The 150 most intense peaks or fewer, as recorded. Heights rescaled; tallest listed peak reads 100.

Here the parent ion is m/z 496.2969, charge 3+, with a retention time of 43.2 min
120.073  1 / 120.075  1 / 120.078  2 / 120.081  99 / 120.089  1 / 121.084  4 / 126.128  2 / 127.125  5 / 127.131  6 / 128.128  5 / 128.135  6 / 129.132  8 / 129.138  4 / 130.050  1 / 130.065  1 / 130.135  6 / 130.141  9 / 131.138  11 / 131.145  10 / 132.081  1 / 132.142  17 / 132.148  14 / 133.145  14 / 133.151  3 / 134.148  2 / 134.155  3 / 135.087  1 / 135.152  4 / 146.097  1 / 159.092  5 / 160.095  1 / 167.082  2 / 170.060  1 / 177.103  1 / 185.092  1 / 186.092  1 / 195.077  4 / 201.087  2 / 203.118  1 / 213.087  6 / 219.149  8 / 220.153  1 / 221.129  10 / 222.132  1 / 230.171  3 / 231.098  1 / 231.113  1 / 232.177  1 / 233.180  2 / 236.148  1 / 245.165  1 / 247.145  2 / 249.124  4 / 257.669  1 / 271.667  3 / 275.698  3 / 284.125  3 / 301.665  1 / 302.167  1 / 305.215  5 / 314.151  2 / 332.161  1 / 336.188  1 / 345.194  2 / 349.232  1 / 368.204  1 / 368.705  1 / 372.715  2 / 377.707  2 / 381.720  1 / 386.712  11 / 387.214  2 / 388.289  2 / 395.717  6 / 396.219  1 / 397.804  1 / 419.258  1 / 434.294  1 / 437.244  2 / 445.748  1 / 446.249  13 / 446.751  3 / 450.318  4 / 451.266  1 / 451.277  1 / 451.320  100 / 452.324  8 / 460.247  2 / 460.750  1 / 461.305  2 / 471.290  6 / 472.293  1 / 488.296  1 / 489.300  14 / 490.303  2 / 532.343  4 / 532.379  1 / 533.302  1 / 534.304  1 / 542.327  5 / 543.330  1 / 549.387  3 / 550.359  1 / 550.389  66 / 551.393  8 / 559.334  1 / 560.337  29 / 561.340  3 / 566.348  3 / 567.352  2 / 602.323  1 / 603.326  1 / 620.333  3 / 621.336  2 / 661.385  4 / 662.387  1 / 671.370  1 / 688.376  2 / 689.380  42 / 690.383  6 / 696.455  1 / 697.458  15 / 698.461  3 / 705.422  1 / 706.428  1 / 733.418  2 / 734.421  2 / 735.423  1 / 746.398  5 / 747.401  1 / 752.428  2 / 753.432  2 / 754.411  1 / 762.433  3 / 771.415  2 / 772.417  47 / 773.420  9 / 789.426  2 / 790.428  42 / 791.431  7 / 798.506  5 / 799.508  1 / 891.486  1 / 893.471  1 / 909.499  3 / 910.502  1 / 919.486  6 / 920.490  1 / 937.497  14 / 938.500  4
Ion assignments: y1 at 451.320, immonium F at 120.081, y2 at 550.389, b5-H2O at 772.417, b5 at 790.428, b4 at 689.380, b3 at 560.337, reporter at 132.142, y3 at 697.458, b2 at 489.300, b6 at 937.497, reporter at 133.145, reporter at 132.148, reporter at 131.138, reporter at 131.145, int(TF-CO) at 221.129, reporter at 130.141, b5-H2O 13C at 773.420, int(FV-CO) at 219.149, y1 13C at 452.324, y2 13C at 551.393, reporter at 129.132, b5 13C at 791.431, b2-H2O at 471.290, b6-H2O at 919.486, reporter at 128.135, b4 13C at 690.383, reporter at 130.135, int(ET-H2O) at 213.087, reporter at 127.131, reporter at 128.128, cleaved tag at 305.215, b3-H2O at 542.327, y4 at 798.506, reporter at 127.125, immonium F 13C at 121.084, reporter at 129.138, a3 at 532.343, int(TF) at 249.124, reporter at 135.152, a4 at 661.385, b6 13C at 938.500, b3 13C at 561.340, a6 at 909.499, a5 at 762.433, reporter at 134.155, reporter at 133.151, y2++ at 275.698, y3 13C at 698.461, reporter at 126.128, reporter at 134.148, a2 at 461.305, int(AE) at 201.087, b2 13C at 490.303, int(FV) at 247.145, b6-H2O 13C at 920.490, y4 13C at 799.508, int(ET) at 231.098, y1-NH3 at 434.294, int(TF-CO) 13C at 222.132, int(TF-H2O) at 231.113, a6 13C at 910.502, b2-H2O 13C at 472.293, int(FV-CO) 13C at 220.153, a4 13C at 662.387, y2-H2O at 532.379, y3++ at 349.232, b3-H2O 13C at 543.330, b4-H2O at 671.370
Proposed peptide: (+304.21)-PSAETFVK(+304.21) 99%
Modified residues: a TMTpro tag on the N-terminus and a TMTpro tag on K8
Formula: C56[13C]14H113N11[15N]4O19
Bond coverage: 6 of 7
Protein's organism: Mus musculus

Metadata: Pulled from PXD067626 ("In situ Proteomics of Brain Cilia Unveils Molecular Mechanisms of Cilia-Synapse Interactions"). Sample organism: Mus musculus. Enzymatic digestion was performed using trypsin. Frag. method: HCD.